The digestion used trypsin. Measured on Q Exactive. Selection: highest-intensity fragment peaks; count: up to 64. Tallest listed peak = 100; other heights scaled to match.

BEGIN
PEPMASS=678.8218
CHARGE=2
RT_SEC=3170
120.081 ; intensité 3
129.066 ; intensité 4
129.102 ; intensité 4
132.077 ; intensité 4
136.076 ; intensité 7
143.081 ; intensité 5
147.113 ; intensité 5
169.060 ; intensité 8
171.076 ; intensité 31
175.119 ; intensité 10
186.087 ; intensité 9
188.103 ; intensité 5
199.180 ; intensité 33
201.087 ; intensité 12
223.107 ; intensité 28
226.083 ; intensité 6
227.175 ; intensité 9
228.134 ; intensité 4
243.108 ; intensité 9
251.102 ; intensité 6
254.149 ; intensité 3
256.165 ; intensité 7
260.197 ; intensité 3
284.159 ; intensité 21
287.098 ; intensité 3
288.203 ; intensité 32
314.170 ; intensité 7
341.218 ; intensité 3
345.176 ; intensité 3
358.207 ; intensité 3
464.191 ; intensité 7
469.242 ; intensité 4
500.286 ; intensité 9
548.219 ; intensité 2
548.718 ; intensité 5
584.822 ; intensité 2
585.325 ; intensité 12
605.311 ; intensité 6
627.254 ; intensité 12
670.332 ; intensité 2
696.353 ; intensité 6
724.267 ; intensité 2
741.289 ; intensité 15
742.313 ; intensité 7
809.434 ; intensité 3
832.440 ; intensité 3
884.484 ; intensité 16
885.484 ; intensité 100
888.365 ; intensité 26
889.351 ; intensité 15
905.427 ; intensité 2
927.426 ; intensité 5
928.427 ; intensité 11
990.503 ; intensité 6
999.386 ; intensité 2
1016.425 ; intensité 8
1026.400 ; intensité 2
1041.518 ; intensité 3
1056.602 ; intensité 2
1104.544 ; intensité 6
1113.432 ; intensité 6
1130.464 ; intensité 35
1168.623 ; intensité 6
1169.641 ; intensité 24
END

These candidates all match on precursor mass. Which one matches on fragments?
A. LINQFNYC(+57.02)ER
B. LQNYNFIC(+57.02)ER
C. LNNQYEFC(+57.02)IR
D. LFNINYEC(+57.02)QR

Which one? A, LINQFNYC(+57.02)ER.

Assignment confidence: 99%
Fragment ions:
- y8, 1130.464
- a2, 199.180
- y6, 888.365
- y4, 627.254
- y1, 175.119
- b2, 227.175
- y7, 1016.425
- y3, 464.191
- imm. Y, 136.076
- y8-NH3, 1113.432
- b3, 341.218
- imm. F, 120.081
- y5-NH3, 724.267
Looks chimeric with: SYNTGNLTEDLK, 2+, precursor 677.83. Ions: y1 147.113, b2 251.102, y2 260.197, y5 605.311, y7 832.440, y9 990.503, y10 1104.544